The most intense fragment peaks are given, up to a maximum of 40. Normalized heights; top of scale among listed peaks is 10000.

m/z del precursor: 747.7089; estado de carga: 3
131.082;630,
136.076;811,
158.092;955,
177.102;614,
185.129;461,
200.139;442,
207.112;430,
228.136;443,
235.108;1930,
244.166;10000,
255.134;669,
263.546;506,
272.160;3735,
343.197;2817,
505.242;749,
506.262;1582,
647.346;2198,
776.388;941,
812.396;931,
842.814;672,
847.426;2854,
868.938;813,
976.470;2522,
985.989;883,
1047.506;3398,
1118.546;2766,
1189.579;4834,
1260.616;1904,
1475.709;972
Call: (+57.02)-TLAYLFSGAAAAAEAESGGGGGKK - 70%
Matched peaks:
244.166,a2
1189.579,y14
272.160,b2
1047.506,y12
847.426,y10
343.197,b3
1118.546,y13
976.470,y11
647.346,y8
235.108,int AY
1260.616,y15
506.262,b4
1475.709,y18
776.388,y9
136.076,Y immonium
131.082,a1
185.129,int LA
207.112,int AY-CO

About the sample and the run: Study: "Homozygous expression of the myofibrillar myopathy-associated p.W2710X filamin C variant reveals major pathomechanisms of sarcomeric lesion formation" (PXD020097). The biological source of the sample is Mus musculus. Recorded for this sample: material: soleus muscle fiber sarcoplasm, laser-microdissected; extract: tryptic digest. Proteins were cut into peptides with trypsin. Instrument | Q Exactive.